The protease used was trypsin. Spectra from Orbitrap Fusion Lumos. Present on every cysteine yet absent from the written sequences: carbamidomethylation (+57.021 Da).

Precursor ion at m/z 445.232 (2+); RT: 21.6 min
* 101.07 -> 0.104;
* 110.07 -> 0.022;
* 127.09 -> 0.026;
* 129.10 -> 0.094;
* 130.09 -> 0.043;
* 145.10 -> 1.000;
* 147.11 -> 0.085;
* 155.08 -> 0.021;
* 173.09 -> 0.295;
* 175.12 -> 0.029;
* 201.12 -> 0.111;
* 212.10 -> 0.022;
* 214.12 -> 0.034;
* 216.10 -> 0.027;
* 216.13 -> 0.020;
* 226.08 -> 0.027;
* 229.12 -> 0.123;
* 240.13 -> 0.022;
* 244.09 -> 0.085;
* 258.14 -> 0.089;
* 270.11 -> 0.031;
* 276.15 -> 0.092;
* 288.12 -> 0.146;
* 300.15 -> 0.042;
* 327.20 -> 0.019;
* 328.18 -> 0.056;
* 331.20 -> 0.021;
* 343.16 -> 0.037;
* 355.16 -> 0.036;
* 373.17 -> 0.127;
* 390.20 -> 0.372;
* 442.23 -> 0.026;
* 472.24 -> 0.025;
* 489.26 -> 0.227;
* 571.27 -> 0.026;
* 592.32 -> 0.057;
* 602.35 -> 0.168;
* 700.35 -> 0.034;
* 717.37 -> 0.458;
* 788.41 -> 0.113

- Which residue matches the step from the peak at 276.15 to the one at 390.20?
  The spacing comes out at 114.05. That corresponds to asparagine (N), residue mass 114.04.

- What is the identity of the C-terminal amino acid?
  K = lysine.

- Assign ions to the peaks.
  m/z 147.11: y1
m/z 276.15: y2
m/z 390.20: y3
m/z 489.26: y4
m/z 602.35: y5
m/z 717.37: y6
m/z 788.41: y7
m/z 173.09: b2
m/z 288.12: b3
m/z 129.10: y1-18
m/z 130.09: y1-17
m/z 258.14: y2-18
m/z 373.17: y3-17
m/z 472.24: y4-17
m/z 700.35: y6-17
m/z 155.08: b2-18
m/z 270.11: b3-18
m/z 145.10: a2
m/z 201.12: DL-28 internal
m/z 214.12: VN internal
m/z 216.10: NE-28 internal
m/z 226.08: NE-18 internal
m/z 229.12: DL internal
m/z 244.09: NE internal
m/z 300.15: ADL internal
m/z 327.20: LVN internal
m/z 328.18: DLV internal
m/z 343.16: VNE internal
m/z 442.23: DLVN internal

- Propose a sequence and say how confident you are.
  TADLVNEK
How sure: 99%
Other candidates: -

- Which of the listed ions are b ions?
  b2 and b3.

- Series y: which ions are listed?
  y1, y2, y3, y4, y5, y6 and y7.

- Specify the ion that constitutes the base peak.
  The identity of the m/z 145.10 peak is a2: the first 2 residues (TA), charge 1+, minus CO.

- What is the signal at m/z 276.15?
  The ion y2 accounts for m/z 276.15: the last 2 residues (EK), charge 1+.